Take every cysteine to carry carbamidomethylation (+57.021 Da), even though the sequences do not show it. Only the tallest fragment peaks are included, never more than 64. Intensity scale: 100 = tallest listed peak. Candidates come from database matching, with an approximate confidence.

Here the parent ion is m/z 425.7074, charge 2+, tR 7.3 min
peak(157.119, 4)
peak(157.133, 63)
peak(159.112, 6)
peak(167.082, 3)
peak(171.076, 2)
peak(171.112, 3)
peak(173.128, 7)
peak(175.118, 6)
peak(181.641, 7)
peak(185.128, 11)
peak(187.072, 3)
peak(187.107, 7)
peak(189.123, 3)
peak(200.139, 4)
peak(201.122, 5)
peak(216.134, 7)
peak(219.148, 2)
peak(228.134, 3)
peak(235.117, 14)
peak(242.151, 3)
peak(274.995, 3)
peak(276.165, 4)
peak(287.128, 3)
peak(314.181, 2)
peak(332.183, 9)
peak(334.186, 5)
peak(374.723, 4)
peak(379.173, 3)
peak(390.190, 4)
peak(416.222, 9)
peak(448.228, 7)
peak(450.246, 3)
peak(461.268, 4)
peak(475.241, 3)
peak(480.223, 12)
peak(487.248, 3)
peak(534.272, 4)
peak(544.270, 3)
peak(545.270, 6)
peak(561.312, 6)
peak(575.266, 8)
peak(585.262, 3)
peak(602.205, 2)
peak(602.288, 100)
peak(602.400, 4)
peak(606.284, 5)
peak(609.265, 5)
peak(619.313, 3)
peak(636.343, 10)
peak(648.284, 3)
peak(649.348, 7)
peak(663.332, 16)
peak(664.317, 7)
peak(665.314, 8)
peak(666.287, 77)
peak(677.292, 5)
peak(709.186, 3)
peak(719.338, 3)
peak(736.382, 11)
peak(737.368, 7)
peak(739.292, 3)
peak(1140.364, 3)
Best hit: AIGEGM(ox)TR
Confidence: very high
Modifications: oxidation on M6
Elemental formula: C33H59N11O13S
Precursor error: -1.4 ppm
Cleavages seen: 6 of 7
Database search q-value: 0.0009
Protein match: V-type proton ATPase subunit B (VMA2, P16140)
Location: 386-393
Organism: Saccharomyces cerevisiae
Observed mass: 849.400 Da
Fragment annotation: y6-CH4SO at 602.288; y6 at 666.287; a2 at 157.133; y4 at 480.223; b2 at 185.128; y4-CH4SO at 416.222; y5-CH4SO at 545.270; y1 at 175.118; y5 at 609.265; y2 at 276.165; y7++ at 390.190; y6-H2O at 648.284; b3 at 242.151

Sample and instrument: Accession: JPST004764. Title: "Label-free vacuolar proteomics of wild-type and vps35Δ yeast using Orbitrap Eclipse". This one is from Saccharomyces cerevisiae. Proteins were subjected to digestion with trypsin. Recorded with HCD fragmentation (instrument: Orbitrap Eclipse).